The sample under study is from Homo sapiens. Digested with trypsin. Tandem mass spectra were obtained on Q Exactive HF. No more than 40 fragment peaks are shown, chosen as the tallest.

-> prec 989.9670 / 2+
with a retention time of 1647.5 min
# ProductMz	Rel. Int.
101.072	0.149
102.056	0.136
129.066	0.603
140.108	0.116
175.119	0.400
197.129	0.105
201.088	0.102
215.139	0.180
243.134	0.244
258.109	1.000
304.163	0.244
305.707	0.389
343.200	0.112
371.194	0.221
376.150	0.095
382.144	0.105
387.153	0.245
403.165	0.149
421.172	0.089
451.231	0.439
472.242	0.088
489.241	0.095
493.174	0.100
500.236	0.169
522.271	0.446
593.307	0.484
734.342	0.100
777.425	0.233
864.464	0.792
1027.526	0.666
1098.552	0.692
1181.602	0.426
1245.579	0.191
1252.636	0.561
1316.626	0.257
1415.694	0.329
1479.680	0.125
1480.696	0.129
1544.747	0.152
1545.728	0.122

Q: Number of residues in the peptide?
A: Residues: 17.

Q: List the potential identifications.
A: GAEIEYAM(ox)AYSK(prop)AAFER, probability 90%

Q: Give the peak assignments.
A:
- 258.11: b3
- 864.46: y7
- 1098.55: y9
- 1027.53: y8
- 129.07: b2
- 1252.64: y11-CH4SO
- 593.31: y5
- 522.27: y4
- 451.23: y3
- 1181.60: y10-CH4SO
- 175.12: y1
- 1415.69: y12-CH4SO
- 1316.63: y11
- 243.13: internal EI
- 304.16: y2
- 777.43: y6
- 371.19: b4
- 1245.58: y10
- 215.14: internal EI-CO
- 500.24: b5
- 1544.75: y13-CH4SO
- 101.07: a2
- 102.06: E immonium
- 1480.70: y12 M+1
- 1479.68: y12
- 343.20: a4
- 382.14: internal YAM(ox)
- 201.09: internal AE
- 734.34: b7
- 472.24: a5

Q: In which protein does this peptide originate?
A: Myeloid-derived growth factor (MYDGF, Q969H8), residues 114 to 130.

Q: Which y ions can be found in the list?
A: y1, y2, y3, y4, y5, y6, y7, y8, y9, y10, y11 and y12.

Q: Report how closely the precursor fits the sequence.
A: The deviation from the calculated m/z of 989.9644 is +2.6 ppm.